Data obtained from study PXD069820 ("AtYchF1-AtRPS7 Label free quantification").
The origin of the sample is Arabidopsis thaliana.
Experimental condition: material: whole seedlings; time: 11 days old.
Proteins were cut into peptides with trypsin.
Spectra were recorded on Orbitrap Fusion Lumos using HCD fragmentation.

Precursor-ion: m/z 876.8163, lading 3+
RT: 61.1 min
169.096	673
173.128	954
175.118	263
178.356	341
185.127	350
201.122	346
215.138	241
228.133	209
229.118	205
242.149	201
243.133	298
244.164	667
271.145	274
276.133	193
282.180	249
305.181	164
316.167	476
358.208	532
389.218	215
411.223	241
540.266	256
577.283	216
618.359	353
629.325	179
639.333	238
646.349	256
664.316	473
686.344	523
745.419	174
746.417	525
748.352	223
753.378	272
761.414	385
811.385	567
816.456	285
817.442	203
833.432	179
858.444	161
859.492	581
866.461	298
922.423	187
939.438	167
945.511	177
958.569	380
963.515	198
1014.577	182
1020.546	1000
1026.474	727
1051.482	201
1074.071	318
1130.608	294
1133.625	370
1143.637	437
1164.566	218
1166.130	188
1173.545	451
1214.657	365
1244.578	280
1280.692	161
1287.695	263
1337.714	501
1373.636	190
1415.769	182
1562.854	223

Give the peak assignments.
[(244.164, "y2 +PK"), (358.208, "y3 +N"), (618.359, "y5 +FI"), (746.417, "y6 +Q"), (958.569, "y8 +VI"), (1287.695, "y11 +DDV"), (1562.854, "y13 +FK"), (1074.071, "y18++"), (1130.608, "y19++ +I"), (1166.130, "y20++ +A"), (1214.657, "y21++ +P"), (201.122, "b2 +SI"), (173.128, "a2"), (282.180, "IPA internal"), (389.218, "IQF internal"), (411.223, "PAIE internal"), (540.266, "PAIEE internal"), (639.333, "PAIEEV internal")]

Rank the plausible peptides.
{"SIPAIEEVNIFKDDVVIQFINPK": "99%"}

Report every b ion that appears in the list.
b2.

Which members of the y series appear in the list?
y2, y3, y5, y6, y8, y11, y13, y18, y19, y20 and y21.

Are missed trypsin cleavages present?
1, located after K12.